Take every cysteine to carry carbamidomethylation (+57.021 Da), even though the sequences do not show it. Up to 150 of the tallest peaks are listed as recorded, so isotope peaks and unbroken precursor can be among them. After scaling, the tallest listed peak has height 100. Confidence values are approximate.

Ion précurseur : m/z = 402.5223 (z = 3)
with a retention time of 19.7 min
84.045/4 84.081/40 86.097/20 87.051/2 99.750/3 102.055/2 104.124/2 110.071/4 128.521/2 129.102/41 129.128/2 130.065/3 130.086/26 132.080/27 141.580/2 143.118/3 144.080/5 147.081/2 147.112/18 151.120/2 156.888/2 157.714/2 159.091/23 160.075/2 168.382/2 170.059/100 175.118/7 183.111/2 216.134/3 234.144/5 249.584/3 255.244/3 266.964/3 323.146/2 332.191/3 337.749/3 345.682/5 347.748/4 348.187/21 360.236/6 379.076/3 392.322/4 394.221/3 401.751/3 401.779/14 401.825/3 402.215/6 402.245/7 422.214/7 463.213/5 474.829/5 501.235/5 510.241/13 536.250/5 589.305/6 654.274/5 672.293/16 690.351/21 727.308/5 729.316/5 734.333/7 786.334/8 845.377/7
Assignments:
147.112,y1 +K
234.144,y2 +S
348.187,y4 +GG
463.213,y5 +D
734.333,y8 +PSS
510.241,y10^2+ +ER
129.102,y1-18
130.086,y1-17
216.134,y2-18
501.235,y10-18^2+
84.045,imm(E-18)
84.081,imm(K-17)
102.055,imm(E)
159.091,imm(W)
Proposed sequence: WERPSSDGGSK
Reliability: firm, 99%
Elemental formula: C50H76N16O19
Monoisotopic mass: 1204.5473 Da
Intensity explained: 37%
Bonds covered: 6 of 10
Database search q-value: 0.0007
Source protein: Titin (A0A5K4F423)
Organism: Schistosoma mansoni
Observed mass: 1204.545 Da
Residues whose order the peaks leave open: E2-R3, P4-S6

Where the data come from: Organism: Schistosoma mansoni. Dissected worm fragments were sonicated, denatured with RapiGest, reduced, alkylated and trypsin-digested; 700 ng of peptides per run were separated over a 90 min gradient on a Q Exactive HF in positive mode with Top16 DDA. The sample was digested using trypsin. Instrument: Q Exactive HF.